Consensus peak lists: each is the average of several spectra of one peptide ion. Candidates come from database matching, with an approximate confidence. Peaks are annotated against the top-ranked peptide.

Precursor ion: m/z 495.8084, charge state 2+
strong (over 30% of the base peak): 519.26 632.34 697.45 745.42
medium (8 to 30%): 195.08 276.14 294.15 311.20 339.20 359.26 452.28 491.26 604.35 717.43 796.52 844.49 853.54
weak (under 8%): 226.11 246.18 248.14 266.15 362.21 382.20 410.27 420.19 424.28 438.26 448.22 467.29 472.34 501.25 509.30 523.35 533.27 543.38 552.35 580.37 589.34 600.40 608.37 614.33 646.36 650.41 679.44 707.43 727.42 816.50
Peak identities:
mz,ion
246.18,y2 +VK
359.26,y3 +I
472.34,y4 +I
543.38,y5 +A
600.40,y6 +G
697.45,y7 +P
796.52,y8 +V
853.54,y9 +G
195.08,b2 +HG
294.15,b3 +V
448.22,b5 +PG
519.26,b6 +A
632.34,b7 +I
745.42,b8 +I
844.49,b9 +V
276.14,b3-H2O
501.25,b6-H2O
614.33,b7-H2O
727.42,b8-H2O
266.15,a3
491.26,a6
604.35,a7
717.43,a8
816.50,a9
226.11,int. PGA
339.20,int. PGAI
452.28,int. PGAII
Ranking:
1) HGVPGAIIVK, 0.99
Modified residues: none | Calculated mass: 989.6022 Da | Explained intensity: 87% | Bonds covered: 9 of 9 | Order taken from the database: none

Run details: This sample is of Zea mays origin. The experiment used CID for fragmentation.